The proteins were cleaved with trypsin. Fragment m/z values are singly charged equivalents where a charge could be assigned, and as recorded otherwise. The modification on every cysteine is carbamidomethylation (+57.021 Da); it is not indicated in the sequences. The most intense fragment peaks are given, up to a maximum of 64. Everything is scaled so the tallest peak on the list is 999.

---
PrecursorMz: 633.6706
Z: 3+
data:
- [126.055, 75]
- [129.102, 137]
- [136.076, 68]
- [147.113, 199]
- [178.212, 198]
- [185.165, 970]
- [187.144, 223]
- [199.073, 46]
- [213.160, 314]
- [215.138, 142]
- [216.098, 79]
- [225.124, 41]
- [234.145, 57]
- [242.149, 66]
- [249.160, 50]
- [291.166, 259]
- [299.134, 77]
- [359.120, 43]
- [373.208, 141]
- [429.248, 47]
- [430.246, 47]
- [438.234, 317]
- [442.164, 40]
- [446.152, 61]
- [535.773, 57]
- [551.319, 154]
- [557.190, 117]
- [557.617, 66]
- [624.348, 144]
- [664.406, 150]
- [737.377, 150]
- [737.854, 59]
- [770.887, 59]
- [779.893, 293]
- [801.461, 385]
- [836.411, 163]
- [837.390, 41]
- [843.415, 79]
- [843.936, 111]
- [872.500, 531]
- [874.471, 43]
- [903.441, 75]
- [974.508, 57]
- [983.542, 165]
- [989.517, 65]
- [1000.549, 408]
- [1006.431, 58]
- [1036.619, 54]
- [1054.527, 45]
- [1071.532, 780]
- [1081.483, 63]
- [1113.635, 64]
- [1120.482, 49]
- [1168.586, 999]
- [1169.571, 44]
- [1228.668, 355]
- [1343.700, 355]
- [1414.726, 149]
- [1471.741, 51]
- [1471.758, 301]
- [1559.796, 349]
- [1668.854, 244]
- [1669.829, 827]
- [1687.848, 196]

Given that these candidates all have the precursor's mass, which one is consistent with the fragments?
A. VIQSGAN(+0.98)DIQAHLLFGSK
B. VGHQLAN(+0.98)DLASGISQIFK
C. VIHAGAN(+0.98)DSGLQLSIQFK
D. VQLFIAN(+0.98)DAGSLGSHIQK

A, which is VIQSGAN(+0.98)DIQAHLLFGSK. b and y ions matched in the spectrum: 17 for A, 1 for B, 3 for C and 2 for D.

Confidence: confident
Peak assignments:
147.113 y1
234.145 y2
291.166 y3
438.234 y4
551.319 y5
664.406 y6
801.461 y7
872.500 y8
1000.549 y9
1113.635 y10
1228.668 y11
1343.700 y12
1414.726 y13
1471.758 y14
779.893 y15 2+
843.936 y16 2+
213.160 b2
129.102 y1-H2O
983.542 y9-NH3
770.887 y15-H2O 2+
1669.829 y16-NH3
185.165 a2
216.098 internal QS
242.149 internal IQ
359.120 internal GAN(+0.98)D